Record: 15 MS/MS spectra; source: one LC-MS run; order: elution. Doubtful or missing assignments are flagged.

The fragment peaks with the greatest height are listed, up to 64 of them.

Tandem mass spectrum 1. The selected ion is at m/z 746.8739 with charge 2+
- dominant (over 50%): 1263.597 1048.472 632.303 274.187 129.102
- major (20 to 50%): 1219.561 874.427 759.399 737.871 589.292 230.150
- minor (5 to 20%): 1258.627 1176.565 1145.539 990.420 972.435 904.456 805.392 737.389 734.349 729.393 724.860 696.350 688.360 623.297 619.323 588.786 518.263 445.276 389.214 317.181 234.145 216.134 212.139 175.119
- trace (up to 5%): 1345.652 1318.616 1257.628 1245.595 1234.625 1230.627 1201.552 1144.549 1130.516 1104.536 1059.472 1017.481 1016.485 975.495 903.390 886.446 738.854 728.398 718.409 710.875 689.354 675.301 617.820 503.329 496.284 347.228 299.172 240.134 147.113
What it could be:
* VVSMTDTAGNAAVTR [40%]
Measured neutral mass: 1491.733 Da
What each peak is:
175.119 → y1
518.263 → b5
688.360 → y7
734.349 → b7
737.871 → prec-18^2
759.399 → y8
805.392 → b8
975.495 → y10
1318.616 → b14

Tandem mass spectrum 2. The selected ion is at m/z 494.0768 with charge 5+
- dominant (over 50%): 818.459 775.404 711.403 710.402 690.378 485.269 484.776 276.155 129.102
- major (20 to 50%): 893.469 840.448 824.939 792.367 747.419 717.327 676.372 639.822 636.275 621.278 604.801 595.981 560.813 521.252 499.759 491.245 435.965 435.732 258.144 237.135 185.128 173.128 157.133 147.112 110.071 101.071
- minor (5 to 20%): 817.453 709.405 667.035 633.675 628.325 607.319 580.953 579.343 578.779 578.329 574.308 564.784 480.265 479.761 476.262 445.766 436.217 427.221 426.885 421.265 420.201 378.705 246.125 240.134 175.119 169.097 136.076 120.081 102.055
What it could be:
* LAGGVAVIHVGAATETEMKEKKAR [90%]
Formula: C106H184N32O33S
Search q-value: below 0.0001
Protein: Chaperonin GroEL (groEL, B2UKV8)
Species: Akkermansia muciniphila
Measured neutral mass: 2465.348 Da
What each peak is:
102.055 → E immonium
110.071 → H immonium
157.133 → a2
175.119 → y1
185.128 → b2
445.766 → y7^2
560.813 → y9^2
595.981 → y16^3
633.675 → y17^3
690.378 → y19^3
775.404 → y14^2
824.939 → y15^2
893.469 → y16^2
Probably co-isolated: TVHVHLGVDTGMGR (3+), giving y4 420.201, y5 521.252, b5 574.308, y6 636.275, y8 792.367

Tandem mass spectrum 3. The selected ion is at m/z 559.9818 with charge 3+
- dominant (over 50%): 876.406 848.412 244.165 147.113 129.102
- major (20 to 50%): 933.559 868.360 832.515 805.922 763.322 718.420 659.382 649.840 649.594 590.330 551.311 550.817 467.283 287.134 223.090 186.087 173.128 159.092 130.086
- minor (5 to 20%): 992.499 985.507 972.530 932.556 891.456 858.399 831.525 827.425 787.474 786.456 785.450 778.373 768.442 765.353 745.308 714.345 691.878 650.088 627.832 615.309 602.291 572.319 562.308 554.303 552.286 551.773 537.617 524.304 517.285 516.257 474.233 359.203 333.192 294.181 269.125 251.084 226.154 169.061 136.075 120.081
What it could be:
* TERLDYLKDQLRK [90%]
Formula: C73H124N22O23
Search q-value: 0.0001
Protein: Methionine synthase (Amuc_1961, B2UNQ8)
Species: Akkermansia muciniphila
Measured neutral mass: 1676.924 Da
What each peak is:
129.102 → y1-18
130.086 → y1-17
136.075 → Y immonium
147.113 → y1
359.203 → a3
554.303 → prec-17^3
615.309 → b5
659.382 → y5
778.373 → b6
787.474 → y6
891.456 → b7
Probably co-isolated: CFCYQDSPR (2+), giving b2 251.084, y4 474.233, y5 602.291, y6 765.353, y7 868.360

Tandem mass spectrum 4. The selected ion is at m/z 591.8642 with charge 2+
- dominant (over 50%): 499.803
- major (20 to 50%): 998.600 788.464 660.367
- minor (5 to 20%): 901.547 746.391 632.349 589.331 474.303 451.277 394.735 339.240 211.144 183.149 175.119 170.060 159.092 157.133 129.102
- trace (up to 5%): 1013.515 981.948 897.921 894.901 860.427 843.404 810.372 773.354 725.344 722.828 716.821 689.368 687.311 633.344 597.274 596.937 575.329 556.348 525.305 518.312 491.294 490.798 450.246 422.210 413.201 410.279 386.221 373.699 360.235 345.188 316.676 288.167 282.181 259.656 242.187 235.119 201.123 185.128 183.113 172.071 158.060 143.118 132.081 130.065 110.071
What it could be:
* ALPLKADSIVR [99%]
Formula: C53H95N15O15
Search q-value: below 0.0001
Protein: Beta-galactosidase (Amuc_0771, B2UQ71)
Species: Akkermansia muciniphila
Measured neutral mass: 1181.714 Da
What each peak is:
157.133 → a2
175.119 → y1
183.113 → internal SI-18
183.149 → internal LP-28
185.128 → b2
201.123 → internal SI
211.144 → internal LP
242.187 → internal LK
282.181 → b3
339.240 → internal PLK
386.221 → y7-17^2
394.735 → y7^2
410.279 → internal PLKA
451.277 → y8^2
474.303 → y4
490.798 → y9-18^2
491.294 → y9-17^2
499.803 → y9^2
525.305 → internal PLKAD
556.348 → y10^2
589.331 → y5
660.367 → y6
788.464 → y7
901.547 → y8
998.600 → y9
Probably co-isolated: WGGSEKGHVNYPHWSTVGLNGGGGGTGKR (5+), giving y3 360.235, y6 575.329, y7 632.349, y8 689.368, y9 746.391

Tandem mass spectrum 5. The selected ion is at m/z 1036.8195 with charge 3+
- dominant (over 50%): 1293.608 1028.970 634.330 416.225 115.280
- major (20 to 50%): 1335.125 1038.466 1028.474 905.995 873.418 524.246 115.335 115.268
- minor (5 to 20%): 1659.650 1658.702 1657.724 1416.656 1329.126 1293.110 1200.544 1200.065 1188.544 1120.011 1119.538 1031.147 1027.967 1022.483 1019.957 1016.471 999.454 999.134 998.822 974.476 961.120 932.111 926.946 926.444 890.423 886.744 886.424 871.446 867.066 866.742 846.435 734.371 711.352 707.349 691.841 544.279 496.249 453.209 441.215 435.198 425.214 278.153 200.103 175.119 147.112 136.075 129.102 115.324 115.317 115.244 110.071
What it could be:
* DLSHAPLHGAEEPSVGEVCRTPDQAAYMK [90%]
Formula: C132H206N38O45S2
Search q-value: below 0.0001
Protein: Anthranilate synthase (Amuc_1531, B2ULG5)
Species: Akkermansia muciniphila
Measured neutral mass: 3107.437 Da
What each peak is:
110.071 → H immonium
129.102 → y1-18
136.075 → Y immonium
147.112 → y1
278.153 → y2
425.214 → a4
435.198 → b4-18
441.215 → y3
453.209 → b4
496.249 → a5
524.246 → b5
691.841 → y12^2
711.352 → y6
734.371 → b7
871.446 → b8
926.444 → y17^2
926.946 → y17^2 M+1
1031.147 → prec-17^3
1293.110 → y24^2

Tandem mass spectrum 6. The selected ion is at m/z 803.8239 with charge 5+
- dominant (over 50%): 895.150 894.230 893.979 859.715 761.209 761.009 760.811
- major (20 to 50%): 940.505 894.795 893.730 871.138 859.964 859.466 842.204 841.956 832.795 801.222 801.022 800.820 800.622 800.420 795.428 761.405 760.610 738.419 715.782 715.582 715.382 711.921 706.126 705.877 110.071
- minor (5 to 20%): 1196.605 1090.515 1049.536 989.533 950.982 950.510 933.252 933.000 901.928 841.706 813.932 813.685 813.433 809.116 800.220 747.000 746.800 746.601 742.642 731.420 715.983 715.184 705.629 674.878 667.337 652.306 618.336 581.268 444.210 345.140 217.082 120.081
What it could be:
* TDAGVHALGQVFHADAPDTHRIPADKWPAALNTRLPR [90%]
Formula: C178H276N56O51
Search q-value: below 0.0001
Protein: tRNA pseudouridine synthase A (truA, B2UNB6)
Species: Akkermansia muciniphila
Measured neutral mass: 4014.083 Da
What each peak is:
110.071 → H immonium
120.081 → F immonium
217.082 → b2
345.140 → b4
444.210 → b5
581.268 → b6
652.306 → b7
667.337 → b13^2
711.921 → y12^2
738.419 → y19^3
760.610 → y35^5
760.811 → y35^5 M+1
761.009 → y35^5 M+2
761.209 → y35^5 M+3
800.220 → prec-18^5
800.420 → prec-17^5
800.622 → prec-17^5 M+1
800.820 → prec-17^5 M+2
801.022 → prec-17^5 M+3
809.116 → y21^3
832.795 → y22^3
871.138 → y23^3
901.928 → b18^2
940.505 → y25^3
989.533 → y26^3
1049.536 → b11
1090.515 → b21-17^2
1196.605 → b12

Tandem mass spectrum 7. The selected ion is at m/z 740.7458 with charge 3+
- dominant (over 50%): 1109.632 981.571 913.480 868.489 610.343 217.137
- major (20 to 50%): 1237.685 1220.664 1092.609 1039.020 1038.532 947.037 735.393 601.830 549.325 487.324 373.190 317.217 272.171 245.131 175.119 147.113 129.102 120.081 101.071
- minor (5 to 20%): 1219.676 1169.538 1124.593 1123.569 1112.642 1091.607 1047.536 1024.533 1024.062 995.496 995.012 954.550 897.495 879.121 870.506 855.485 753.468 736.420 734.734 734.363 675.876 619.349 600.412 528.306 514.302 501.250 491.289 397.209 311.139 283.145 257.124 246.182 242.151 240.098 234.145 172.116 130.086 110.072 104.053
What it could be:
* FYVVEVRTEARGPEVILSR [60%]
Measured neutral mass: 2219.216 Da
What each peak is:
120.081 → F immonium
175.119 → y1
283.145 → a2
311.139 → b2
549.325 → y10^2
734.734 → prec-18^3
870.506 → y8
897.495 → y16-17^2
947.037 → y17-17^2
1123.569 → b9
Probably co-isolated: RAPIFVGGGVVFGPRPCDYSK (3+), giving y1 147.113, y2 234.145, y3 397.209, b9 855.485, b10 954.550, y10 1169.538

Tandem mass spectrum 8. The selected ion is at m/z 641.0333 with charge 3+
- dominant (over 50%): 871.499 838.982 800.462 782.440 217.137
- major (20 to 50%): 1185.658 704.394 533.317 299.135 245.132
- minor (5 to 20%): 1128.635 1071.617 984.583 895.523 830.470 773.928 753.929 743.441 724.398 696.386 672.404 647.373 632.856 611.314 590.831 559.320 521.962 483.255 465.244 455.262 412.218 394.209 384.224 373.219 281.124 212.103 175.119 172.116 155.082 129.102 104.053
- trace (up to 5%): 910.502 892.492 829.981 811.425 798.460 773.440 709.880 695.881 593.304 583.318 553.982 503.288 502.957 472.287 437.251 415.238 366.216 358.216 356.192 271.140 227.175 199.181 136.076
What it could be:
* MLLGVNIDHIATLRQAR [99%]
Formula: C83H145N27O23S
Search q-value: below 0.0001
Protein: Pyridoxine 5'-phosphate synthase (pdxJ, B2URE7)
Species: Akkermansia muciniphila
Measured neutral mass: 1920.078 Da
What each peak is:
104.053 → M immonium
175.119 → y1
199.181 → internal LL-28
217.137 → a2
227.175 → internal LL
245.132 → b2
271.140 → internal GVN
358.216 → b3
384.224 → internal LGVN
415.238 → b4
521.962 → y14^3
533.317 → y9^2
590.831 → y10^2
647.373 → y11^2
695.881 → y12-17^2
696.386 → b13^2
704.394 → y12^2
753.929 → y13^2
773.440 → y14-18^2
773.928 → y14-17^2
782.440 → y14^2
798.460 → y7-17
829.981 → y15-18^2
830.470 → y15-17^2
838.982 → y15^2
895.523 → y16^2

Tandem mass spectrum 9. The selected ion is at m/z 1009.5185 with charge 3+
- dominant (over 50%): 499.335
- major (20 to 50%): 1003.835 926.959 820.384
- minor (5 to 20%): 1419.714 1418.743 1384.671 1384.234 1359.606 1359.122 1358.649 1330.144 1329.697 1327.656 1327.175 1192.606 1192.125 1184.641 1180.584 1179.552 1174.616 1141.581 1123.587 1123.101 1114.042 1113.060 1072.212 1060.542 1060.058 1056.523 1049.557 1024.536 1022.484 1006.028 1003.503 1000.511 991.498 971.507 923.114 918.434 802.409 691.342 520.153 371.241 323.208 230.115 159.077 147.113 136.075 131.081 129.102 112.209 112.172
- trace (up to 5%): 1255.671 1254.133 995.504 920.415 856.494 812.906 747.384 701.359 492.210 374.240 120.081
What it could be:
* RVERGEAPLFNSHMLDASTLPMAENLK [90%]
Formula: C130H212N38O41S2
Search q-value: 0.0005
Protein: Fructose-bisphosphate aldolase (Amuc_0721, B2UQ23)
Species: Akkermansia muciniphila
Measured neutral mass: 3025.534 Da
What each peak is:
120.081 → b2-17^2
129.102 → y1-18
147.113 → y1
374.240 → y3
747.384 → b13^2
802.409 → y7
812.906 → b14^2
926.959 → b16^2
1003.503 → prec-18^3
1003.835 → prec-17^3
1056.523 → b19^2
1113.060 → b20^2
1174.616 → y11

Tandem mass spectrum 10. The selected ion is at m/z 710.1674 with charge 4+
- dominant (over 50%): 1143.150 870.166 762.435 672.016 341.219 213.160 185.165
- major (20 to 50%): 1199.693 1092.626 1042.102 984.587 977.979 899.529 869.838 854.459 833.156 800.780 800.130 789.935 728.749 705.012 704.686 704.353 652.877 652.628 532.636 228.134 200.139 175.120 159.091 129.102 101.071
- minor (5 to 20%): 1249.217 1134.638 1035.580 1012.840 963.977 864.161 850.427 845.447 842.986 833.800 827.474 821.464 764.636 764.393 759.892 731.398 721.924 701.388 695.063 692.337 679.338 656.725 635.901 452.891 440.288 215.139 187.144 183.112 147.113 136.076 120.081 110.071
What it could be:
* IVQVITTDGILIEGDLRREKQSILK [99%]
Formula: C125H221N35O39
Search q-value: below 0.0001
Protein: Small ribosomal subunit protein uS13 (rpsM, B2UNG5)
Species: Akkermansia muciniphila
Measured neutral mass: 2836.640 Da
What each peak is:
101.071 → Q immonium
129.102 → y1-18
147.113 → y1
185.165 → a2
187.144 → y3^2
200.139 → internal VQ-28
213.160 → b2
215.139 → internal IT
228.134 → internal VQ
341.219 → b3
440.288 → b4
635.901 → y10^2
656.725 → y17^3
695.063 → y18^3
721.924 → y12^2
728.749 → y19^3
762.435 → y20^3
800.130 → y21^3
833.156 → y22^3
842.986 → y14^2
899.529 → y15^2
984.587 → y17^2
1042.102 → y18^2
1092.626 → y19^2
1134.638 → y20-17^2
1143.150 → y20^2
1199.693 → y21^2
1249.217 → y22^2

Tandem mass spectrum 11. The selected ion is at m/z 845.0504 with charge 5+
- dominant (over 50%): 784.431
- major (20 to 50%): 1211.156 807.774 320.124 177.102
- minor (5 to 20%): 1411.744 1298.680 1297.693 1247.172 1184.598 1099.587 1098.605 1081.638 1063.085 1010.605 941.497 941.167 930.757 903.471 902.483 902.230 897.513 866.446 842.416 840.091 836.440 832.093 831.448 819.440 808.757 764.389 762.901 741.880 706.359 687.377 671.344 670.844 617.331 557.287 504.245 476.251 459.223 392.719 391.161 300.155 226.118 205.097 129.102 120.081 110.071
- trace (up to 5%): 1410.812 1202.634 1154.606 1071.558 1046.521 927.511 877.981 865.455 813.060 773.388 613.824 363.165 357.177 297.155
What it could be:
* GFDALINQNLSRESLAAPQAGDVVHQLSHAAIIPSSLQPR [90%]
Formula: C184H298N56O58
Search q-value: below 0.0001
Protein: ParB-like partition protein (Amuc_0133, B2ULT3)
Species: Akkermansia muciniphila
Measured neutral mass: 4220.216 Da
What each peak is:
110.071 → H immonium
120.081 → F immonium
177.102 → a2
205.097 → b2
226.118 → internal PQ
297.155 → internal APQ
300.155 → internal DAL
320.124 → b3
363.165 → a4
391.161 → b4
392.719 → y7^2
476.251 → a5
504.245 → b5
617.331 → b6
687.377 → y6
764.389 → b14-18^2
773.388 → b14^2
784.431 → y7
807.774 → y23^3
831.448 → y24^3
865.455 → b16^2
877.981 → y16^2
897.513 → y8
927.511 → y17^2
1010.605 → y9
1063.085 → y20^2
1081.638 → y10
1098.605 → y21^2
1184.598 → b23^2
1202.634 → y23-17^2
1211.156 → y23^2

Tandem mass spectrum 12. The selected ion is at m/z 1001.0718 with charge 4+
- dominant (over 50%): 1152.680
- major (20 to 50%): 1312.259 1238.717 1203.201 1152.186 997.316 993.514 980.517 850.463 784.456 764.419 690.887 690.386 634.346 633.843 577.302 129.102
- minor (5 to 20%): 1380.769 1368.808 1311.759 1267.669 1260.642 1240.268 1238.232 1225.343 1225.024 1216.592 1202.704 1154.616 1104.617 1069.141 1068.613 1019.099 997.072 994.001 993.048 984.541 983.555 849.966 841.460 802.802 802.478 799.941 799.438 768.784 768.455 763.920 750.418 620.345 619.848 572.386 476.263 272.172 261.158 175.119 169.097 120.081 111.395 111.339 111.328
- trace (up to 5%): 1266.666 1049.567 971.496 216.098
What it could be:
* SDKPGRVAVNEILFATPAVAAIIREGATQKIPDVIVGGK [90%]
Formula: C179H302N50O53
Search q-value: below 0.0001
Protein: Twitching motility protein (Amuc_0166, B2ULW6)
Species: Akkermansia muciniphila
Measured neutral mass: 4000.258 Da
What each peak is:
120.081 → F immonium
129.102 → y1-18
261.158 → y3
572.386 → y6
577.302 → b11^2
633.843 → b12^2
634.346 → b12^2 M+1
690.386 → b13^2
690.887 → b13^2 M+1
763.920 → b14^2
764.419 → b14^2 M+1
768.455 → y23^3
768.784 → y23^3 M+1
784.456 → y8
799.438 → b15^2
799.941 → b15^2 M+1
841.460 → b16-17^2
849.966 → b16^2
850.463 → b16^2 M+1
983.555 → b19^2
1152.186 → y23^2
1152.680 → y23^2 M+1
1202.704 → y24^2
1238.232 → y25^2
1266.666 → b12
1267.669 → b12 M+1
1311.759 → y26^2

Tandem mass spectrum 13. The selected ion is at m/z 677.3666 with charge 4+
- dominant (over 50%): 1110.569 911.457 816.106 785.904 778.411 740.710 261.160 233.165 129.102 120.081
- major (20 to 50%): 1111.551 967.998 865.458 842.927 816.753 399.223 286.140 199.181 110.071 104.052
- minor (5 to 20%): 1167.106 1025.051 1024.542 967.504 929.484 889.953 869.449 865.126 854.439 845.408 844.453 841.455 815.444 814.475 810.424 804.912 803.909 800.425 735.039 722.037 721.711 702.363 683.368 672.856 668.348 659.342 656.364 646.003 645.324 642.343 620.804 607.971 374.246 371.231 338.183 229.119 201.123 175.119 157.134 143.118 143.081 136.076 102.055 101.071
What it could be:
* IFLIGDIIHNPEVNRQLEEMGIR [99%]
Formula: C120H196N34O35S
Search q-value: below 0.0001
Protein: 4-hydroxy-3-methylbut-2-enyl diphosphate reductase (ispH, B2UM22)
Species: Akkermansia muciniphila
Measured neutral mass: 2705.437 Da
What each peak is:
101.071 → Q immonium
102.055 → E immonium
104.052 → M immonium
110.071 → H immonium
120.081 → F immonium
175.119 → y1
201.123 → internal DI-28
229.119 → internal DI
233.165 → a2
261.160 → b2
286.140 → internal IGD
374.246 → b3
399.223 → internal LIGD
607.971 → y15^3
672.856 → y11^2
683.368 → y17^3
721.711 → y18^3
740.710 → y19^3
778.411 → y20^3
785.904 → y13^2
816.106 → y21^3
842.927 → y14^2
865.126 → y22^3
865.458 → y22^3 M+1
911.457 → y15^2
967.998 → y16^2
1024.542 → y17^2
1025.051 → y17^2 M+1
1110.569 → y19^2
1167.106 → y20^2

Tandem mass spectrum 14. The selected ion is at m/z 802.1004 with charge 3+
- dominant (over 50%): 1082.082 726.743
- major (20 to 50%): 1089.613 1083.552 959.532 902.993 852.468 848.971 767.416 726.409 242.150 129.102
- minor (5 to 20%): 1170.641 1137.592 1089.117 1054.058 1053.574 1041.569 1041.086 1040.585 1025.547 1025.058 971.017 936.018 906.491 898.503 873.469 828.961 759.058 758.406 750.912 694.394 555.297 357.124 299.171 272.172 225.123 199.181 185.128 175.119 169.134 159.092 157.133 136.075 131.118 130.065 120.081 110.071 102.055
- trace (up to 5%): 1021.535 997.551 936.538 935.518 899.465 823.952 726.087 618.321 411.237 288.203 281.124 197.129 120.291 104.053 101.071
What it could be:
* LQGGMLTGLPVLDRLALFCGSSR [99%]
Formula: C105H178N30O30S2
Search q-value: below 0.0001
Protein: AsmA-like C-terminal domain-containing protein (Amuc_1323, B2UKM4)
Species: Akkermansia muciniphila
Measured neutral mass: 2403.279 Da
What each peak is:
101.071 → Q immonium
104.053 → M immonium
120.081 → F immonium
157.133 → internal LA-28
169.134 → internal PV-28
175.119 → y1
185.128 → internal LA
197.129 → internal PV
225.123 → b2-17
242.150 → b2
299.171 → b3
555.297 → y10^2
726.409 → b14^2
758.406 → y14-18^2
767.416 → y14^2
823.952 → y15^2
852.468 → y16^2
902.993 → y17^2
959.532 → y18^2
1025.058 → y19^2
1053.574 → y20^2
1082.082 → y21^2
1137.592 → y22-17^2

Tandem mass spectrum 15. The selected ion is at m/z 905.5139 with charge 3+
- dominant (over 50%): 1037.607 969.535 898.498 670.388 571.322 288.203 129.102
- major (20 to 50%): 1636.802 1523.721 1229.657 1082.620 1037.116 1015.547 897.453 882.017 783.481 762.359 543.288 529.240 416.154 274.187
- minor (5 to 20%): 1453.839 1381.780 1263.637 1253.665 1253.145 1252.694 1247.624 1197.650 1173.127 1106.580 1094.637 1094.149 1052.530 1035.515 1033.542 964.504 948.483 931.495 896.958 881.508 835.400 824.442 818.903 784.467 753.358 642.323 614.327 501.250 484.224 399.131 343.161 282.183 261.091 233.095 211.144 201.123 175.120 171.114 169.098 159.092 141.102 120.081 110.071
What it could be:
* WGGDIIPTLPLVAALNALDLKPGDVR [90%]
Formula: C125H204N32O35
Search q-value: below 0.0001
Protein: CHASE2 domain-containing protein (Amuc_1698, B2UM72)
Species: Akkermansia muciniphila
Measured neutral mass: 2713.520 Da
What each peak is:
159.092 → W immonium
175.120 → y1
274.187 → y2
416.154 → b4
529.240 → b5
543.288 → y5
614.327 → a6
642.323 → b6
784.467 → y7
881.508 → y17^2
882.017 → y17^2 M+1
1037.116 → y20^2
1197.650 → y11
1381.780 → y13

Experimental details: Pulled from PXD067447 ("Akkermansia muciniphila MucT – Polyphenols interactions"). This sample is of Akkermansia muciniphila ATCC BAA-835 origin. Recorded for this sample: strain: MucT (ATCC BAA-835); material: cells; medium: basal medium; treatment: vehicle control; time: 21 h. The sample was digested using trypsin. Instrument used: Orbitrap Exploris 480. Fragmentation used: HCD.